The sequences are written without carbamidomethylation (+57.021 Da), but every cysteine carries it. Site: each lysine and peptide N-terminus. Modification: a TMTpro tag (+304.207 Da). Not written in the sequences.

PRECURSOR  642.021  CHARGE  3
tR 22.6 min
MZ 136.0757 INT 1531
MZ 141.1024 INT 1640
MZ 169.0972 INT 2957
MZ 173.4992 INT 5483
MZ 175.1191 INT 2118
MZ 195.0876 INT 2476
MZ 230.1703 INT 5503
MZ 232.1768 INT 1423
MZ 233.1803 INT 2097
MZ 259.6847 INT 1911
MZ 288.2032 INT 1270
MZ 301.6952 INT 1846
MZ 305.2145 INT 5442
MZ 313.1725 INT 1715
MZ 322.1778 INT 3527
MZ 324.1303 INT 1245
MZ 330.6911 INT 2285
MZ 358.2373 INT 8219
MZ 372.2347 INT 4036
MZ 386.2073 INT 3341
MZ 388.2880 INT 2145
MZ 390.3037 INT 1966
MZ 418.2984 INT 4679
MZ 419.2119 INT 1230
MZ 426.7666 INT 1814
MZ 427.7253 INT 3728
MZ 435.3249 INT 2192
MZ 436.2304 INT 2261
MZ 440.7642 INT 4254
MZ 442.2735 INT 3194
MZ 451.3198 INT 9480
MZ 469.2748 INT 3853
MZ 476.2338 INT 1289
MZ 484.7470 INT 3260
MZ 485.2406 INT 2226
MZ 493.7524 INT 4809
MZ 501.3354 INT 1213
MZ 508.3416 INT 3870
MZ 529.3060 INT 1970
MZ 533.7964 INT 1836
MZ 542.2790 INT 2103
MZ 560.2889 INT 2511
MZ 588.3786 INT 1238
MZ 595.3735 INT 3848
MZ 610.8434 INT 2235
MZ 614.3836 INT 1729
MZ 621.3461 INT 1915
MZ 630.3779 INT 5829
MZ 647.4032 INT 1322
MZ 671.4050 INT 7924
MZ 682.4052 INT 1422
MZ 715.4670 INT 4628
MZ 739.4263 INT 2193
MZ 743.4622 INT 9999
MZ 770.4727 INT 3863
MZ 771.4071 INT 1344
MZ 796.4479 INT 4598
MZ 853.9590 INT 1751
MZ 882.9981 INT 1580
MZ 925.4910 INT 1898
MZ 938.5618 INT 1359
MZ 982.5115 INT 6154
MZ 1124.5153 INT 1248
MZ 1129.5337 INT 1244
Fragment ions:
  451.3198 y(1)
  614.3836 y(2)
  671.4050 y(3)
  770.4727 y(4)
  938.5618 y(6)
  442.2735 b(1)
  529.3060 b(2)
  322.1778 b(3)++
  771.4071 b(4)
  386.2073 b(4)++
  493.7524 b(6)++
  542.2790 b(7)++
  313.1725 b(3)-H2O++
  427.7253 b(5)-H2O++
  484.7470 b(6)-H2O++
  485.2406 b(6)-NH3++
  136.0757 Imm-Y
  305.2145 cleaved tag
Interpretation: HSNQTNPAVGYK
Match confidence: very strong
PTMs: only the fixed ones; Monoisotopic mass: 1923.0460 Da; Intensity explained: 32%; Cleavages seen: 10 of 11; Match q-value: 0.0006; Organism: Rattus norvegicus; Neutral mass: 1923.041 Da

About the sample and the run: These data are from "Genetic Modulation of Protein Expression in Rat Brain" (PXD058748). organism=Rattus norvegicus. Sample conditions: material: whole brain. Digestion was done with trypsin. The fragmentation method was HCD, and the measurements were made on Orbitrap Fusion.